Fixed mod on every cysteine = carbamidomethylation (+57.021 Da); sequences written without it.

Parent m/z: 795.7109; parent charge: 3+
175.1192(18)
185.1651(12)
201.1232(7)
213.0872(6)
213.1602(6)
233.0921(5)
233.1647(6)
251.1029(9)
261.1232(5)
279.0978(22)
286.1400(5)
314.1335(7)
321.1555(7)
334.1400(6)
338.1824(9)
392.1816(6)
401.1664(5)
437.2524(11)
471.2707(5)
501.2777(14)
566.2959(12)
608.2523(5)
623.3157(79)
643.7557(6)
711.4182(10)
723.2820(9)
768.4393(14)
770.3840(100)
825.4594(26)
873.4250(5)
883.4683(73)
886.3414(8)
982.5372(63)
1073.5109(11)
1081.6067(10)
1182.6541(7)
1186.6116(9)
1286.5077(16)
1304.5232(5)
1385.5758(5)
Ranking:
#1 YDLSEDYSTETVVIFGEVYR | 0.99
PTMs: none; Chemical formula: C108H157N23O38; Precursor error: +2.0 ppm; Explained intensity: 79%; Backbone bonds with an ion: 15 of 19; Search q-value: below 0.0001; Neutral mass: 2384.111 Da
Peak annotations: [(770.3840, "y6"), (623.3157, "y5"), (883.4683, "y7"), (982.5372, "y8"), (279.0978, "b2"), (175.1192, "y1"), (1286.5077, "b11-H2O"), (185.1651, "VI-CO internal"), (566.2959, "y4"), (437.2524, "y3"), (1081.6067, "y9"), (723.2820, "b6"), (338.1824, "y2"), (251.1029, "a2"), (886.3414, "b7"), (1182.6541, "y10"), (321.1555, "y2-NH3"), (201.1232, "LS internal"), (392.1816, "b3"), (213.1602, "VI internal"), (334.1400, "FGE internal"), (608.2523, "b5"), (1304.5232, "b11"), (286.1400, "GEV internal"), (1385.5758, "b12-H2O")]

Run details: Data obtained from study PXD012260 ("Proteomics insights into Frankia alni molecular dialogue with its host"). The sample was obtained from Frankia alni ACN14a. Sample conditions: strain: ACN14a. Protein digestion was performed with trypsin. Mass spectrometer used: Q Exactive.